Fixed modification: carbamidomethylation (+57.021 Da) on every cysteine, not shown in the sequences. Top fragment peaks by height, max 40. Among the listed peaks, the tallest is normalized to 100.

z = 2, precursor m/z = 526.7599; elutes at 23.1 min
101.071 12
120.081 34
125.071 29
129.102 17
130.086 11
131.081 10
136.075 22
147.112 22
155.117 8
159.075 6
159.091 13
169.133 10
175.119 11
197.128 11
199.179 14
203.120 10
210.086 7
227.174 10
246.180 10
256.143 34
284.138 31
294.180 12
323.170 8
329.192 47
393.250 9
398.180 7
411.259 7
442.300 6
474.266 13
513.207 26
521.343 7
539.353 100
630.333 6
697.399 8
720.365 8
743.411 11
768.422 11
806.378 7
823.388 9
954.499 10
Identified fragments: 175.119 = y1; 329.192 = y3; 720.365 = y6; 101.071 = Imm-Q; 120.081 = Imm-F; 136.075 = Imm-Y
Ranked matches:
#1 FGQYLDPGR 0.90
Modified residues: none
Molecular formula: C48H69N13O14
Calculated mass: 1051.5087 Da
Bonds covered: 3 of 8
Order not fixed by the main ion series: F1-Q3, Y4-D6, P7-G8

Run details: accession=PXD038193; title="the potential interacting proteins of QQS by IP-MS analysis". The biological source of the sample is Arabidopsis thaliana. Experimental condition: material: anthers; time: flower stage 12-15; genotype: QQS overexpression (35S:QQS-Flag); extract: anti-FLAG immunoprecipitation. Enzyme used for proteolysis: trypsin. The instrument in this experiment was LTQ; ions were fragmented by HCD.